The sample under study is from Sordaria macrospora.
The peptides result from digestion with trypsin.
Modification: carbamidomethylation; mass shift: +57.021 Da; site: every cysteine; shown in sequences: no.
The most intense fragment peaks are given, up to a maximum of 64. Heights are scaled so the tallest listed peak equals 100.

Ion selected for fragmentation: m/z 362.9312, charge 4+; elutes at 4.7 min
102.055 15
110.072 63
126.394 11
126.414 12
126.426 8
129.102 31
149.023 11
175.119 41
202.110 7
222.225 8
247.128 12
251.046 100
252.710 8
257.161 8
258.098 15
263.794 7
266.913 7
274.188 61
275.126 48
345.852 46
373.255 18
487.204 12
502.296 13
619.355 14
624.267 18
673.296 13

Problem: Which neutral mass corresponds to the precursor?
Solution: The m/z less the proton mass (1.00728), all multiplied by 4, is 1447.696 Da.

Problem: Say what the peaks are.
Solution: 102.055 imm. E; 110.072 imm. H; 175.119 y1; 247.128 a2; 257.161 y2-NH3; 274.188 y2; 275.126 b2; 373.255 y3; 487.204 b4; 502.296 y4; 624.267 b5; 673.296 internal PDHPPE

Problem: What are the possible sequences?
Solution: HHPDHPPEEVVR
Confidence: firm, 99%

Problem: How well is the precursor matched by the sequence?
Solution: The m/z should be 362.9312 in theory, so the error is 0.0 ppm.

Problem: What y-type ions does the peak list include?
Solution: y1, y2, y3 and y4.

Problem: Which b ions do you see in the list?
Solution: b2, b4 and b5.